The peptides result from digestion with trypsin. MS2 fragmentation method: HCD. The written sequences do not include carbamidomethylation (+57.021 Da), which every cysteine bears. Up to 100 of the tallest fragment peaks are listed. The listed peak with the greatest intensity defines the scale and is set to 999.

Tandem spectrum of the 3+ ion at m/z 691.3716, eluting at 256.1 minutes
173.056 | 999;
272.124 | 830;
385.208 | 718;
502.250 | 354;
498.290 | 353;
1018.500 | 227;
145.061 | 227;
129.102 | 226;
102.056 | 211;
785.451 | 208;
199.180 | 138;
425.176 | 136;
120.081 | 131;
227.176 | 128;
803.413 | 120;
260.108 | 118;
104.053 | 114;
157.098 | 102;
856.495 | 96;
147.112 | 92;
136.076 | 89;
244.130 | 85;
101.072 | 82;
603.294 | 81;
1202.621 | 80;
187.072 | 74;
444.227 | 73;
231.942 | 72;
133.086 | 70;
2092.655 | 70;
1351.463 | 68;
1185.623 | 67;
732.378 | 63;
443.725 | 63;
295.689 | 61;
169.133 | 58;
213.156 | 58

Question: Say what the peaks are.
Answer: {"101.072": "immonium Q", "102.056": "immonium E", "104.053": "immonium M", "129.102": "y1-H2O", "145.061": "a1", "147.112": "y1", "173.056": "b1", "199.180": "internal-LL-CO", "227.176": "internal-LL", "244.130": "a2", "260.108": "internal-MQ", "272.124": "b2", "385.208": "b3", "443.725": "y8-H2O²⁺", "444.227": "internal-LMQA", "498.290": "b4", "502.250": "y4", "603.294": "y5", "803.413": "y7", "1018.500": "y9", "1202.621": "y11"}

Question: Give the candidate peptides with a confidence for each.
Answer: [+43.0058]-EVLLLMQALNTLSTPEEK
Posterior probability: 99%

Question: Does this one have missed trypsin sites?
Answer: Zero.

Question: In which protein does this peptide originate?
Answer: Putative gamma-taxilin 2 (TXLNGY, Q9BZA5), residues 97 to 114 (shared; other genes: 1).

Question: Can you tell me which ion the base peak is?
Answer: m/z 173.056 corresponds to b1, i.e. the first residue (E), charge 1+.

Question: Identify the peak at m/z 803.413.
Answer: m/z 803.413 corresponds to y7, i.e. the last 7 residues (LSTPEEK), charge 1+.